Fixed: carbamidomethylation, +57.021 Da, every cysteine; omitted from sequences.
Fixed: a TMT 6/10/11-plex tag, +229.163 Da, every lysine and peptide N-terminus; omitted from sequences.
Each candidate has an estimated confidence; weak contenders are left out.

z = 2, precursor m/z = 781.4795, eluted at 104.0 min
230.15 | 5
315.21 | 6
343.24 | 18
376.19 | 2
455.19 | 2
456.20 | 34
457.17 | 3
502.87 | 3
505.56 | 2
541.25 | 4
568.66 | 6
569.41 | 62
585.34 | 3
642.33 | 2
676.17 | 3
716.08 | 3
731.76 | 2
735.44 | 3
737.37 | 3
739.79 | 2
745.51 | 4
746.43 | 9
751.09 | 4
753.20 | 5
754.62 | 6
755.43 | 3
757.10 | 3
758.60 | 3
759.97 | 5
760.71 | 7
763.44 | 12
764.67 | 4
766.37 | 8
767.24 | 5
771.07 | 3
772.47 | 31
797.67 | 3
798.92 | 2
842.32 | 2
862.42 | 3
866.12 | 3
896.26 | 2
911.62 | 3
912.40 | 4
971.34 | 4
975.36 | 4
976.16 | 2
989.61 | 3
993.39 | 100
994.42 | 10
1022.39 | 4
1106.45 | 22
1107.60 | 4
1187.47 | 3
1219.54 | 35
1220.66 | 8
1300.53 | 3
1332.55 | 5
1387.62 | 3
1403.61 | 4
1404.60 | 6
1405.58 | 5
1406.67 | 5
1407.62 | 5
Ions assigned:
mz,ion
896.26,y8
993.39,y9
1106.45,y10
1219.54,y11
343.24,b1
456.20,b2
569.41,b3
1187.47,b9
1300.53,b10
1387.62,b11
975.36,y9-H2O
735.44,b5-H2O
315.21,a1
541.25,a3
772.47,precursor-H2O^2+
457.17,b2 isotope
976.16,y9-H2O isotope
994.42,y9 isotope
1107.60,y10 isotope
1220.66,y11 isotope
Possible sequences:
  ILLPSLSSFISR | 0.99
Formula: C70[13C]4H125N16[15N]O19
Share of listed intensity explained: 67%
Bond coverage: 7 of 11
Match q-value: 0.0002
Source protein: Guided entry of tail-anchored proteins factor 1 (Get1, Q8K0D7)
Location: 26-37
Species: Mus musculus
Neutral mass: 1560.944 Da

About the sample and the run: Organism: Mus musculus. Peptides were produced with trypsin as the protease. Fragment ions were generated by CID. Fragment m/z values are accurate only to about 0.5.